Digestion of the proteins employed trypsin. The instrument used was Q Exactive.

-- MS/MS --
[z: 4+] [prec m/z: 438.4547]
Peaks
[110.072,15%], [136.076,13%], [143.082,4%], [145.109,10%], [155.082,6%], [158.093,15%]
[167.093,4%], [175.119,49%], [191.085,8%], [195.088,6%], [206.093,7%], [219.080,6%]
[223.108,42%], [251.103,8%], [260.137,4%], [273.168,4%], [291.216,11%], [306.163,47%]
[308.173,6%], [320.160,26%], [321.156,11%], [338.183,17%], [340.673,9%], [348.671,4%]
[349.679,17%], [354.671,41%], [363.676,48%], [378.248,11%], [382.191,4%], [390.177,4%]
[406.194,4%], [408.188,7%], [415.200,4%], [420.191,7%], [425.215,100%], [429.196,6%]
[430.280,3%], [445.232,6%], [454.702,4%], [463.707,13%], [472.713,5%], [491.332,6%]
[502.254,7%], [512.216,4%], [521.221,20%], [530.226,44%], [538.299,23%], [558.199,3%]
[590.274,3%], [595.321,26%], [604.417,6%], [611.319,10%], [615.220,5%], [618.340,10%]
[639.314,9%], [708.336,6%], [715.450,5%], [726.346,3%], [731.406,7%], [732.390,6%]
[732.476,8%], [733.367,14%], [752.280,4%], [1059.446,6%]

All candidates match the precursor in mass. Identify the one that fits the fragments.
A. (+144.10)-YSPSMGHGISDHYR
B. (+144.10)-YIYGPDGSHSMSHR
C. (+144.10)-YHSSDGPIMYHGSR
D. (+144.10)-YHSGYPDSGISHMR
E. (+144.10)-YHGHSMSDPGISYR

Option: E; peptide: (+144.10)-YHGHSMSDPGISYR. Number of matched b and y ions: 4 for A, 2 for B, 3 for C, 4 for D and 16 for E.

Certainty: strong
Matched peaks:
175.119: y1
338.183: y2
425.215: y3
538.299: y4
595.321: y5
308.173: b1
445.232: b2
502.254: b3
639.314: b4
320.160: b4(2+)
726.346: b5
363.676: b5(2+)
429.196: b6(2+)
472.713: b7(2+)
1059.446: b8
530.226: b8(2+)
158.093: y1-NH3
321.156: y2-NH3
408.188: y3-NH3
708.336: b5-H2O
354.671: b5-H2O(2+)
420.191: b6-H2O(2+)
463.707: b7-H2O(2+)
521.221: b8-H2O(2+)
611.319: a4
155.082: int PG
167.093: int HG-CO
191.085: int SM-CO
195.088: int HG
219.080: int SM
223.108: int SY-CO
251.103: int SY
110.072: imm H
136.076: imm Y
145.109: whole tag